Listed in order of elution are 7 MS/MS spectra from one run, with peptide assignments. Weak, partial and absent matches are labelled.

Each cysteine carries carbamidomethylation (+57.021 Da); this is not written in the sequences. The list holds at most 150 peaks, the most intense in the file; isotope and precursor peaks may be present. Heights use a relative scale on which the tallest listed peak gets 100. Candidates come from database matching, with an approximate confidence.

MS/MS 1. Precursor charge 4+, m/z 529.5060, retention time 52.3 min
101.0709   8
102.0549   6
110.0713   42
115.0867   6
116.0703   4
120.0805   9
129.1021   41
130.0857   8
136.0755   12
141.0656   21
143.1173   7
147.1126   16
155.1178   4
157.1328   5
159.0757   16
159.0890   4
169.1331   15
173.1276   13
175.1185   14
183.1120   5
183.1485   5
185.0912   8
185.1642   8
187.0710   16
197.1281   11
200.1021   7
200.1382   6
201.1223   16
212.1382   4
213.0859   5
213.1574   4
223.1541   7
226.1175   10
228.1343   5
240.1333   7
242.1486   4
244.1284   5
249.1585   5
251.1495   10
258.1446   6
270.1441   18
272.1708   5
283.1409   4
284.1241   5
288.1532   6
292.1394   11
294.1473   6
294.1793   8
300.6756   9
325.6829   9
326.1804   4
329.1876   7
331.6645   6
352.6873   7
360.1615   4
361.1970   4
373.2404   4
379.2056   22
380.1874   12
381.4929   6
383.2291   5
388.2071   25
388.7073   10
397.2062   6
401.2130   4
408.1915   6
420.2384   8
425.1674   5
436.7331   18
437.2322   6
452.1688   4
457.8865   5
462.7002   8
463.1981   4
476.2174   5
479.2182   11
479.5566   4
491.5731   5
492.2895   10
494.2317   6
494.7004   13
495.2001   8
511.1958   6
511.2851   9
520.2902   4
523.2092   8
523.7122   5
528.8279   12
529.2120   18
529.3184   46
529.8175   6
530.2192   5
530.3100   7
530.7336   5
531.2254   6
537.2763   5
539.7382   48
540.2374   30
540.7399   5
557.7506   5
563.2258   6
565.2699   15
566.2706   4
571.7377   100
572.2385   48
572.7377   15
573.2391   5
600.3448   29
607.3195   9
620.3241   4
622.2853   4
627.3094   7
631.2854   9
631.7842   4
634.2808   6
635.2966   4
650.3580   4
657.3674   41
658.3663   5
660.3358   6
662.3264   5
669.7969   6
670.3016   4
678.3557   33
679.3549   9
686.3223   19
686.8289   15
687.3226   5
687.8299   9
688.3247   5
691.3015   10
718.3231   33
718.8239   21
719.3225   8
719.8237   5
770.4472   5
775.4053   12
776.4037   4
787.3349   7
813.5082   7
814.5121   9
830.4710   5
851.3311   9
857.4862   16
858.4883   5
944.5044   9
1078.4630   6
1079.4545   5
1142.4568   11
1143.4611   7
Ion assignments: immonium Q (101.0709), immonium E (102.0549), immonium H (110.0713), y1-H2O (129.1021), y1-NH3 (130.0857), y1 (147.1126), a2 (159.0757), b2 (187.0710), b5(2+) (283.1409), int GPE (284.1241), int PGH (292.1394), y2 (294.1473), int PPV (294.1793), b7-H2O(2+) (379.2056), y10(3+) (381.4929), b7(2+) (388.2071), b7(2+) 13C (388.7073), y3 (408.1915), b8(2+) (436.7331), b8(2+) 13C (437.2322), int PGHC (452.1688), y8-CH4SO(2+) (462.7002), y8-CH4SO(2+) 13C (463.1981), y13(3+) (479.2182), y13(3+) 13C (479.5566), int LQHL (492.2895), int DLQH (494.2317), y8(2+) (494.7004), y8(2+) 13C (495.2001), y9(2+) (523.2092), y9(2+) 13C (523.7122), a5 (537.2763), y10-CH4SO(2+) (539.7382), y10-CH4SO(2+) 13C (540.2374), y10-CH4SO(2+) 13C2 (540.7399), y10-NH3(2+) (563.2258), b5 (565.2699), b5 13C (566.2706), y10(2+) (571.7377), y10(2+) 13C (572.2385), y10(2+) 13C2 (572.7377), y10(2+) 13C3 (573.2391), y6-CH4SO (627.3094), y5 (634.2808), a6 (650.3580), b6-H2O (660.3358), y12(2+) (669.7969), y12(2+) 13C (670.3016), b6 (678.3557), b6 13C (679.3549), y13-CH4SO(2+) (686.3223), y13-CH4SO(2+) 13C (686.8289), y6 (691.3015), y13(2+) (718.3231), y13(2+) 13C (718.8239), y13(2+) 13C2 (719.3225), y13(2+) 13C3 (719.8237), b7 (775.4053), b7 13C (776.4037), y7-CH4SO (787.3349), y7 (851.3311), y10-CH4SO (1078.4630), y10 (1142.4568), y10 13C (1143.4611)
ID: ADLQHLPPVPGHCGPENM[Oxidation]K selected as M+2
Match probability: 99%
Alternative assignments: none
Chemical formula: C90H141N27O28S2 | Share of listed intensity explained: 55%

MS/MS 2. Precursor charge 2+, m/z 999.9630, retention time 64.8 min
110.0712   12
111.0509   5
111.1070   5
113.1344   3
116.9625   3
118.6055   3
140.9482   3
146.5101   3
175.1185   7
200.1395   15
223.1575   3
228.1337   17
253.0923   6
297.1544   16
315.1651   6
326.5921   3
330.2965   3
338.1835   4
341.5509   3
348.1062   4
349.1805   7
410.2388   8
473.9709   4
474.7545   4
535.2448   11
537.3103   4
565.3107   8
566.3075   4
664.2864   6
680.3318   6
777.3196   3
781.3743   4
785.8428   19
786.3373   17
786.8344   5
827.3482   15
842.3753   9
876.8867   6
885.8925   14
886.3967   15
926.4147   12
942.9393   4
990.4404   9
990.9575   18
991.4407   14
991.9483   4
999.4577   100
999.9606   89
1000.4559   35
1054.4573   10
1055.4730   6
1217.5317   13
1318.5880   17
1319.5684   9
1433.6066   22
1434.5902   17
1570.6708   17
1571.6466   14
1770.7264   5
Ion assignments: immonium H (110.0712), y1 (175.1185), a2 (200.1395), b2 (228.1337), int HD (253.0923), b3-H2O (297.1544), b3 (315.1651), y3 (349.1805), b4-H2O (410.2388), y5 (535.2448), a5 (537.3103), b5 (565.3107), y6 (664.2864), b6 (680.3318), y13-NH3(2+) (777.3196), b7 (781.3743), y13(2+) (785.8428), y13(2+) 13C (786.3373), y13(2+) 13C2 (786.8344), y7 (827.3482), y14(2+) (842.3753), y15-H2O(2+) (876.8867), y15(2+) (885.8925), y15(2+) 13C (886.3967), y8 (926.4147), parent-H2O(2+) (990.4404), parent-NH3(2+) (990.9575), parent(2+) (999.4577), parent(2+) 13C (999.9606), parent(2+) 13C2 (1000.4559), y9 (1054.4573), y10 (1217.5317), y11 (1318.5880), y12 (1433.6066), y13 (1570.6708)
ID: NISLHDTYQVYEGESSR selected as M+1
Match probability: 99%
Alternative assignments: none
Chemical formula: C85H128N24O32 | Share of listed intensity explained: 82%

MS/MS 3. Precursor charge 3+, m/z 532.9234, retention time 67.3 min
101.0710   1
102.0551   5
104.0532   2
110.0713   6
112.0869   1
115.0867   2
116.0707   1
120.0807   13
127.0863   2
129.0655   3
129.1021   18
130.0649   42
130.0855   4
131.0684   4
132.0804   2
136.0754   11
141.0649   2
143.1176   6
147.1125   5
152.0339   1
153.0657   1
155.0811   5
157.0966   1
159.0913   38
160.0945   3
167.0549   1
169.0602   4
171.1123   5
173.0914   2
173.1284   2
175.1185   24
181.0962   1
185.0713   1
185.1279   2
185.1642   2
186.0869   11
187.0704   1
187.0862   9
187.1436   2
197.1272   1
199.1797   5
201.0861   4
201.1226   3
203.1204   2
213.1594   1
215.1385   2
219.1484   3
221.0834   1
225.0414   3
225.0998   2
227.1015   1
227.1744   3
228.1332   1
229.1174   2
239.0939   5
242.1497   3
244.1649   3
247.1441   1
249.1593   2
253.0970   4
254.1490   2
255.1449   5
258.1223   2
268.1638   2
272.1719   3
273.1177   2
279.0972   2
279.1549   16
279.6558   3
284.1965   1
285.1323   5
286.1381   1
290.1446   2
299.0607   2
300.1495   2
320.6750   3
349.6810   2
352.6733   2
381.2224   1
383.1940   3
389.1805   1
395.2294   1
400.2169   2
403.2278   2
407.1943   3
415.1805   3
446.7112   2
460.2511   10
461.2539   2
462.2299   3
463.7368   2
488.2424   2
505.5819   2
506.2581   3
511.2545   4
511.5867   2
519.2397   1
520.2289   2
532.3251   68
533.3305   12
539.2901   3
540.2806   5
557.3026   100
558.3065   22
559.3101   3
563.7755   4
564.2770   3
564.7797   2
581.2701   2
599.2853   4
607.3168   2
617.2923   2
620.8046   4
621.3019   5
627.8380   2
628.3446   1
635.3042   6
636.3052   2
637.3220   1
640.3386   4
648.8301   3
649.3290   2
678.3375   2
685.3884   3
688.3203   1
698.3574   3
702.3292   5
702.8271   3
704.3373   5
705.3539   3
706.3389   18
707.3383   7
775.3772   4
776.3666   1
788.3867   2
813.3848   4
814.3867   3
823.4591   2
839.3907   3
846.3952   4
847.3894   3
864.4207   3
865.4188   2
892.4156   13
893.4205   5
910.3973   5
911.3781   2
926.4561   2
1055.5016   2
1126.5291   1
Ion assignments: immonium E (102.0551), immonium M (104.0532), immonium R-NH3 (112.0869), int PG-CO (127.0863), immonium Y (136.0754), int GL-CO (143.1176), int PG (155.0811), immonium W (159.0913), immonium W 13C (160.0945), int GL (171.1123), int EA-CO (173.0914), y1 (175.1185), int EA (201.0861), int VE-CO (201.1226), int VE (229.1174), int AW (258.1223), int PGL (268.1638), y2-NH3 (273.1177), int YD (279.0972), y5(2+) (279.1549), y5(2+) 13C (279.6558), int GLD (286.1381), y2 (290.1446), y6-CH4SO(2+) (320.6750), y6(2+) (352.6733), int PGLD (383.1940), b3-H2O (389.1805), y3 (403.2278), b3 (407.1943), int DVEA (415.1805), b7(2+) (446.7112), y4 (460.2511), y4 13C (461.2539), b4-H2O (488.2424), b4 (506.2581), parent-CH4SO(3+) (511.2545), parent-CH4SO(3+) 13C (511.5867), b8(2+) (520.2289), y5-H2O (539.2901), y5-NH3 (540.2806), y5 (557.3026), y5 13C (558.3065), y5 13C2 (559.3101), b5-H2O (617.2923), b5 (635.3042), b5 13C (636.3052), y6-CH4SO (640.3386), b6-H2O (688.3203), y6 (704.3373), b6 (706.3389), b6 13C (707.3383), a7 (864.4207), a7 13C (865.4188), b7 (892.4156), b7 13C (893.4205)
ID: KYDVEAWM[Oxidation]PGLDR selected as M+1
Match probability: 99%
Alternative assignments: none
Chemical formula: C71H106N18O22S | Share of listed intensity explained: 49%

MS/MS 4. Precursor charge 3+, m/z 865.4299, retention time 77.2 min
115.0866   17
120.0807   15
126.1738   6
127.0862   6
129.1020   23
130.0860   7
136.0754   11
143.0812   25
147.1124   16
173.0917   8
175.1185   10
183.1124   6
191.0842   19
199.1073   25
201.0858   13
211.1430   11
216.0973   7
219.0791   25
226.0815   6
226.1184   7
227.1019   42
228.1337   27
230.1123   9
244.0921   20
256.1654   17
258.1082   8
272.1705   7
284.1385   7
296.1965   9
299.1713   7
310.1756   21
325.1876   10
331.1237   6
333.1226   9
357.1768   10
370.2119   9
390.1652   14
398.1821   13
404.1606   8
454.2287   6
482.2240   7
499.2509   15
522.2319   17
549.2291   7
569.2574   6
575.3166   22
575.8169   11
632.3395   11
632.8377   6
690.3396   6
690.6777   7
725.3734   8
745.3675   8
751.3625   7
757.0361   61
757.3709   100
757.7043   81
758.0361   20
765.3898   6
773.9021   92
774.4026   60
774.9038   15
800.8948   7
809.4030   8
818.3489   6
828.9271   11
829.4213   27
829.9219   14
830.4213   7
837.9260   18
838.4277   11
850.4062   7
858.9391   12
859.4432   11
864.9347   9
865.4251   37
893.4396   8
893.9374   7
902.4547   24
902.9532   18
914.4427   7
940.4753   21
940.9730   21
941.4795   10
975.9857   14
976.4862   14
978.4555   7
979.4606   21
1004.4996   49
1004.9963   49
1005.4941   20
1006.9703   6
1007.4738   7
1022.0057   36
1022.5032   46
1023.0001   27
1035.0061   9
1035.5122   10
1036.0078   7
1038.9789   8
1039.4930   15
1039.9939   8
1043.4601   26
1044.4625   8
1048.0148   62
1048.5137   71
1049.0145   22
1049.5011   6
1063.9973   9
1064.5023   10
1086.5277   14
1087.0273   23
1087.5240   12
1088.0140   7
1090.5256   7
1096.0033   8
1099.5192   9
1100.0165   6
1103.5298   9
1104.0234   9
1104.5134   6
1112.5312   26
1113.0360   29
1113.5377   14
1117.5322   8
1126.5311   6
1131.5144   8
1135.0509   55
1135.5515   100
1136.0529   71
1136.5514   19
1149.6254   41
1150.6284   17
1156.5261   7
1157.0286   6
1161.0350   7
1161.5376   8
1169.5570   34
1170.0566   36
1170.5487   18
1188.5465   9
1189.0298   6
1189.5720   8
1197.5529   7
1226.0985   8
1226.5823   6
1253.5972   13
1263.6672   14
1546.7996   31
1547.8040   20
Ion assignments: a2 (115.0866), immonium F (120.0807), y1-H2O (129.1020), y1-NH3 (130.0860), immonium Y (136.0754), b2 (143.0812), y1 (147.1124), int PT (199.1073), int NE-CO (216.0973), int NE-H2O (226.0815), int QP (226.1184), int LN (228.1337), int EQ-CO (230.1123), int NE (244.0921), b3 (256.1654), int EQ (258.1082), int PW (284.1385), int ALN (299.1713), y2 (310.1756), int NES (331.1237), int LNE (357.1768), b4 (370.2119), int PWN (398.1821), b5-NH3 (482.2240), b5 (499.2509), b6-NH3 (569.2574), y10(2+) (575.3166), y10(2+) 13C (575.8169), y11(2+) (632.3395), y11(2+) 13C (632.8377), y12(2+) (725.3734), y13-NH3(2+) (765.3898), y13(2+) (773.9021), y13(2+) 13C (774.4026), y13(2+) 13C2 (774.9038), y14-H2O(2+) (828.9271), y14-NH3(2+) (829.4213), y14-NH3(2+) 13C (829.9219), y14-NH3(2+) 13C2 (830.4213), y14(2+) (837.9260), y14(2+) 13C (838.4277), y15(2+) (902.4547), y15(2+) 13C (902.9532), y16(2+) (975.9857), y16(2+) 13C (976.4862), y17(2+) (1004.4996), y17(2+) 13C (1004.9963), y17(2+) 13C2 (1005.4941), y18-NH3(2+) (1039.4930), y18-NH3(2+) 13C (1039.9939), y18(2+) (1048.0148), y18(2+) 13C (1048.5137), y18(2+) 13C2 (1049.0145), y19-H2O(2+) (1103.5298), y19-H2O(2+) 13C (1104.0234), y19(2+) (1112.5312), y19(2+) 13C (1113.0360), y19(2+) 13C2 (1113.5377), y10 (1149.6254), y10 13C (1150.6284), y20-NH3(2+) (1161.0350), y20-NH3(2+) 13C (1161.5376), y20(2+) (1169.5570), y20(2+) 13C (1170.0566), y20(2+) 13C2 (1170.5487), y21(2+) (1226.0985), y11 (1263.6672), y13 (1546.7996), y13 13C (1547.8040)
ID: AALNESGFEQPWNPSSRPTTIYK selected as M+1
Match probability: 99%
Alternative assignments: none
Chemical formula: C116H173N31O37 | Share of listed intensity explained: 50%

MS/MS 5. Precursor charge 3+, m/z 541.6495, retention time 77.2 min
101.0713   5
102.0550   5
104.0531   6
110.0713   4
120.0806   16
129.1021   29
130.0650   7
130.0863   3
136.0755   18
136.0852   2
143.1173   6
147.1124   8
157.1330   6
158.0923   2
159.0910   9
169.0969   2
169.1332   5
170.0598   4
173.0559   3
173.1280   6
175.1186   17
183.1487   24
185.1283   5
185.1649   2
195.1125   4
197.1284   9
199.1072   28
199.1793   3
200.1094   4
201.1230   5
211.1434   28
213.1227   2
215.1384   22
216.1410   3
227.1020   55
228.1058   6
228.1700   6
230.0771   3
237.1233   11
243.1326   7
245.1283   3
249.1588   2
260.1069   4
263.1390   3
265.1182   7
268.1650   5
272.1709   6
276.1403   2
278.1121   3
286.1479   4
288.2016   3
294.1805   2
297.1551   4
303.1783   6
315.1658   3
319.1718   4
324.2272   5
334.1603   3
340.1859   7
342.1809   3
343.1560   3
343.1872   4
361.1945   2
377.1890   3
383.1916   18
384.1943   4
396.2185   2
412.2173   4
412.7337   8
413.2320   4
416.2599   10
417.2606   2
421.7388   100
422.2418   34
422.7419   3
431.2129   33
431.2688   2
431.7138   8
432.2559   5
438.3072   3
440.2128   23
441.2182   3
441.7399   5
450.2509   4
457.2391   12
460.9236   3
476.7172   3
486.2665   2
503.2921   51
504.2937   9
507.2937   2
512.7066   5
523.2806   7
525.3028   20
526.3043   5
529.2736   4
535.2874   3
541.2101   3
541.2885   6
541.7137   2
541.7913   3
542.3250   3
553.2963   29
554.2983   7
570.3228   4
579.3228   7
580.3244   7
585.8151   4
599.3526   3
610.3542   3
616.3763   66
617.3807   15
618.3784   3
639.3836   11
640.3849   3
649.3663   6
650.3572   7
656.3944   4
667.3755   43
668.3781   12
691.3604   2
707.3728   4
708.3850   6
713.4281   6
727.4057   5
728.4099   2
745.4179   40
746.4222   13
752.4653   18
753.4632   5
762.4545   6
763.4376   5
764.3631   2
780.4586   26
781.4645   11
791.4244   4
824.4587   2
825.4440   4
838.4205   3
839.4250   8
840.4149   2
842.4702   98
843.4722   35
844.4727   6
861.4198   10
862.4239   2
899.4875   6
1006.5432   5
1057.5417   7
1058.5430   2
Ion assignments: immonium Q (101.0713), immonium E (102.0550), y1-NH3 (158.0923), int VP-CO (169.1332), int GD (173.0559), int IS-CO (173.1280), y1 (175.1186), int VP (197.1284), int PE-CO (199.1072), int PE-CO 13C (200.1094), int IS (201.1230), b2-NH3 (211.1434), int EI-CO (215.1384), int EI-CO 13C (216.1410), int PE (227.1020), int PE 13C (228.1058), b2 (228.1700), int GDG (230.0771), int EI (243.1326), int PIG (268.1650), y2-NH3 (286.1479), y2 (303.1783), int IPE (340.1859), int PIGD (383.1916), int PIGD 13C (384.1943), y7-H2O(2+) (412.7337), y7-H2O(2+) 13C (413.2320), y3 (416.2599), y3 13C (417.2606), y7(2+) (421.7388), y7(2+) 13C (422.2418), y7(2+) 13C2 (422.7419), b4 (438.3072), int PIGDG (440.2128), int PIGDG 13C (441.2182), y4-NH3 (486.2665), y4 (503.2921), y4 13C (504.2937), int PIGDGI (553.2963), int PIGDGI 13C (554.2983), y5-NH3 (599.3526), b6 (610.3542), y5 (616.3763), y5 13C (617.3807), y5 13C2 (618.3784), a7 (639.3836), a7 13C (640.3849), b7 (667.3755), b7 13C (668.3781), y6-H2O (727.4057), y6-H2O 13C (728.4099), y6 (745.4179), y6 13C (746.4222), a8 (752.4653), a8 13C (753.4632), b8-H2O (762.4545), b8-NH3 (763.4376), b8 (780.4586), b8 13C (781.4645), y7-H2O (824.4587), y7-NH3 (825.4440), y7 (842.4702), y7 13C (843.4722), y7 13C2 (844.4727)
ID: KVPIGDGIPEISLQR selected as M+1
Match probability: 99%
Alternative assignments: none
Chemical formula: C72H124N20O22 | Share of listed intensity explained: 67%

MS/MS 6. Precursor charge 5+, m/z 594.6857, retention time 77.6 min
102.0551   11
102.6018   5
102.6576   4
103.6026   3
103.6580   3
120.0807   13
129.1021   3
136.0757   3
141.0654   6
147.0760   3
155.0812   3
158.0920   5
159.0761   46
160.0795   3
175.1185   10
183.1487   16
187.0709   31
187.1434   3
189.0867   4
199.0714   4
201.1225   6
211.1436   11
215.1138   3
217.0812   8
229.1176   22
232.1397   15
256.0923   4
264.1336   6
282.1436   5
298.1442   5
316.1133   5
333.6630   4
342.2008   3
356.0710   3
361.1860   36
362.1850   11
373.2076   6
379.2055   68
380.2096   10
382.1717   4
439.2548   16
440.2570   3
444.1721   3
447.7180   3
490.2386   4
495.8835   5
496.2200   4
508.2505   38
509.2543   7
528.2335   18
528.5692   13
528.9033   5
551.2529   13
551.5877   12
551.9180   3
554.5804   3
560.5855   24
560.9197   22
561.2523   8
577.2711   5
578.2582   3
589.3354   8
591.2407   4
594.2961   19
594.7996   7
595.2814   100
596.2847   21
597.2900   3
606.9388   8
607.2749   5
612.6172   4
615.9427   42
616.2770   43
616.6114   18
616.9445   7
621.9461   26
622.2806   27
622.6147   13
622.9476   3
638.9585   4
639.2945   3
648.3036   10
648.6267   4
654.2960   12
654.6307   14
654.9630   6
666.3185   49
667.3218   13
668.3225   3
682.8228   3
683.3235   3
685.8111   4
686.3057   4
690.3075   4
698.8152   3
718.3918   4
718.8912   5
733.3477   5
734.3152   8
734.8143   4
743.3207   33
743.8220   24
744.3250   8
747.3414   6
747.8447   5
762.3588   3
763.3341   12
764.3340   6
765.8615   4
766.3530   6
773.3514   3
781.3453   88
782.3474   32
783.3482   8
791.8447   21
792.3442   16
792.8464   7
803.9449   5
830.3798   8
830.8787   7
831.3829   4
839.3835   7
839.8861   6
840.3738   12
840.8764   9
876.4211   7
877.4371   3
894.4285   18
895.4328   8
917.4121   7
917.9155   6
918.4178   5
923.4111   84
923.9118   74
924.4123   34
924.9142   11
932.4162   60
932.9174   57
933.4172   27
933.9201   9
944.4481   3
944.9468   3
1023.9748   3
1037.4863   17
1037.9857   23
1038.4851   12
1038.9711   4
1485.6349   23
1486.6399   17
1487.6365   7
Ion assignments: immonium E (102.0551), immonium F (120.0807), immonium Y (136.0757), y1-NH3 (158.0920), a2 (159.0761), a2 13C (160.0795), y1 (175.1185), int PL-CO (183.1487), b2 (187.0709), int SE-CO (189.0867), int SE-H2O (199.0714), int ID-CO (201.1225), int PL (211.1436), y2-NH3 (215.1138), int SE (217.0812), int ID (229.1176), y2 (232.1397), int PPS-H2O (264.1336), int PPS (282.1436), y5(2+) (298.1442), b3 (316.1133), y6(2+) (333.6630), int LID (342.2008), y3-NH3 (362.1850), y3 (379.2055), y3 13C (380.2096), y7-H2O(2+) (382.1717), int PLID (439.2548), int PLID 13C (440.2570), b4 (444.1721), y8(2+) (447.7180), y4-H2O (490.2386), b12(3+) (495.8835), b12(3+) 13C (496.2200), y4 (508.2505), y4 13C (509.2543), b13(3+) (528.2335), b13(3+) 13C (528.5692), b13(3+) 13C2 (528.9033), b14(3+) (560.5855), b14(3+) 13C (560.9197), b14(3+) 13C2 (561.2523), y5-H2O (577.2711), y5-NH3 (578.2582), int PPPSPL (589.3354), b5 (591.2407), b16(3+) (621.9461), b16(3+) 13C (622.2806), b16(3+) 13C2 (622.6147), b16(3+) 13C3 (622.9476), y6-H2O (648.3036), b17(3+) (654.2960), b17(3+) 13C (654.6307), b17(3+) 13C2 (654.9630), y6 (666.3185), y6 13C (667.3218), y6 13C2 (668.3225), b11(2+) (685.8111), b6 (690.3075), b12-H2O(2+) (734.3152), b12-H2O(2+) 13C (734.8143), b12(2+) (743.3207), b12(2+) 13C (743.8220), b12(2+) 13C2 (744.3250), y7-H2O (763.3341), y7-H2O 13C (764.3340), y7 (781.3453), y7 13C (782.3474), y7 13C2 (783.3482), b13(2+) (791.8447), b13(2+) 13C (792.3442), b13(2+) 13C2 (792.8464), b14(2+) (840.3738), b14(2+) 13C (840.8764), y8-H2O (876.4211), y8 (894.4285), y8 13C (895.4328), b16-H2O(2+) (923.4111), b16-H2O(2+) 13C (923.9118), b16-H2O(2+) 13C2 (924.4123), b16-H2O(2+) 13C3 (924.9142), b16(2+) (932.4162), b16(2+) 13C (932.9174), b16(2+) 13C2 (933.4172), b16(2+) 13C3 (933.9201), b18(2+) (1037.4863), b18(2+) 13C (1037.9857), b18(2+) 13C2 (1038.4851), b12 (1485.6349), b12 13C (1486.6399), b12 13C2 (1487.6365)
ID: DAEQFVHKDYHDPPPSPLIDASEFGR selected as M+2
Match probability: 99%
Alternative assignments: none
Chemical formula: C133H191N35O43 | Share of listed intensity explained: 74%

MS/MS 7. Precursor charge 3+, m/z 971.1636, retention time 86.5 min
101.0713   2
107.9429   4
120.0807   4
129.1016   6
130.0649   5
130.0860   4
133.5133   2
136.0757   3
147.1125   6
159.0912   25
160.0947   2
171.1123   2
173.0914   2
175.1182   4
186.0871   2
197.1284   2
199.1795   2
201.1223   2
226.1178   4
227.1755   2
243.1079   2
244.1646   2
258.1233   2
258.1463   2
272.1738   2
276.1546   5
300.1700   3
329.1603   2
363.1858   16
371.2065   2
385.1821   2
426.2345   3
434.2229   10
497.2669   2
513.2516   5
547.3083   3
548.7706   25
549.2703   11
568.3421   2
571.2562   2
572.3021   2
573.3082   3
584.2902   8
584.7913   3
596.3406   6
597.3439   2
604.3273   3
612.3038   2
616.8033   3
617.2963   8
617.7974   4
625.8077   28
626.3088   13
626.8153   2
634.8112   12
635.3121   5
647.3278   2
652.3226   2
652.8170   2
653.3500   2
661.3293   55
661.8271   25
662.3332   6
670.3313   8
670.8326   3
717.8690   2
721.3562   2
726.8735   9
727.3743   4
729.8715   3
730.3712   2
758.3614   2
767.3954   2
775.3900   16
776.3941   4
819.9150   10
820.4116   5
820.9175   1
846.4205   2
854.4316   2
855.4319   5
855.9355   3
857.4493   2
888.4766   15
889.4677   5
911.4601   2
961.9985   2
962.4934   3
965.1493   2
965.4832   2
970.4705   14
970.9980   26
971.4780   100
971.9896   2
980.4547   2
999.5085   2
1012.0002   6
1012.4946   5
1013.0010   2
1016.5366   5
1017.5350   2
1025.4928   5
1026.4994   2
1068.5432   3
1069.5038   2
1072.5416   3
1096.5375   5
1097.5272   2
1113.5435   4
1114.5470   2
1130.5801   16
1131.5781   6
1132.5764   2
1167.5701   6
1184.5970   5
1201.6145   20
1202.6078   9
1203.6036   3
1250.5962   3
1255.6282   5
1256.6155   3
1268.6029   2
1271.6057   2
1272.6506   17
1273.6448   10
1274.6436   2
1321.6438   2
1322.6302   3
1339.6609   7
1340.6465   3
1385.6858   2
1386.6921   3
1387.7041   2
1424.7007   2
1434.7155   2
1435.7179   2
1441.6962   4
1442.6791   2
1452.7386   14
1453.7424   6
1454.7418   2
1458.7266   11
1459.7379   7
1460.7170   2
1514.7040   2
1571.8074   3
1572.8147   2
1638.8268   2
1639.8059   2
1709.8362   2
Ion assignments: immonium Q (101.0713), y1-H2O (129.1016), y1-NH3 (130.0860), y1 (147.1125), immonium W (159.0912), immonium W 13C (160.0947), int GL (171.1123), y3-H2O(2+) (173.0914), int NA (186.0871), b2 (197.1284), int NQ (243.1079), int WA (258.1233), y2-H2O (258.1463), int LW-CO (272.1738), y2 (276.1546), int LW (300.1700), int WAA (329.1603), y3 (363.1858), int ALW (371.2065), int AANQ (385.1821), b5 (426.2345), y4 (434.2229), int PTGAGL (497.2669), y5 (547.3083), a7 (568.3421), b7 (596.3406), b7 13C (597.3439), y6 (604.3273), b8 (653.3500), y14-NH3(2+) (721.3562), y14(2+) (729.8715), y14(2+) 13C (730.3712), y8-NH3 (758.3614), b10 (767.3954), y8 (775.3900), y8 13C (776.3941), b11 (854.4316), b11 13C (855.4319), y9 (888.4766), b12 (911.4601), parent-NH3(3+) (965.1493), parent-NH3(3+) 13C (965.4832), y10-NH3 (999.5085), y10 (1016.5366), y10 13C (1017.5350), b13 (1025.4928), b13 13C (1026.4994), a14 (1068.5432), y22(2+) (1072.5416), b14 (1096.5375), y11-NH3 (1113.5435), y11-NH3 13C (1114.5470), y11 (1130.5801), y11 13C (1131.5781), y11 13C2 (1132.5764), b15 (1167.5701), y12-NH3 (1184.5970), y12 (1201.6145), y12 13C (1202.6078), y12 13C2 (1203.6036), b16-H2O (1250.5962), y13-NH3 (1255.6282), b16 (1268.6029), y13 (1272.6506), y13 13C (1273.6448), y13 13C2 (1274.6436), b17-H2O (1321.6438), b17-NH3 (1322.6302), b17 (1339.6609), b18-H2O (1434.7155), b18-H2O 13C (1435.7179), y14-NH3 (1441.6962), b18 (1452.7386), b18 13C (1453.7424), b18 13C2 (1454.7418), y14 (1458.7266), y14 13C (1459.7379), y15 (1571.8074), y15 13C (1572.8147), b19 (1638.8268), b20 (1709.8362)
ID: VPTGAGLGGGSGNAATALWAANQLNGGLASEK selected as M+1
Match probability: 65%
Alternative assignments: PVTGAGLGGGSGNAATALWAANQLNGGLASEK selected as M+1 - 35%
The peaks leave doubt about the order of one residue pair.

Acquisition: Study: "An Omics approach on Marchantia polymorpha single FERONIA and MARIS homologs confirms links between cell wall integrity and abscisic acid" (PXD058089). Sample from Marchantia polymorpha. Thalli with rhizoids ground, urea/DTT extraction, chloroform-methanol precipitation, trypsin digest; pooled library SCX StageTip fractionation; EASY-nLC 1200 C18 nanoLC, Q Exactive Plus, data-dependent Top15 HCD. Conditions of this sample: run type: fraction series; material: thallus with rhizoids; pooled conditions: Tak-1, Tak-2, Mpfer-1, Mpmri-1; extract: strong cation exchange fractionation; fraction: SCX fraction 8. Proteins were cut into peptides with trypsin. The mass spectrometer used was Q Exactive Plus, with HCD as the fragmentation method.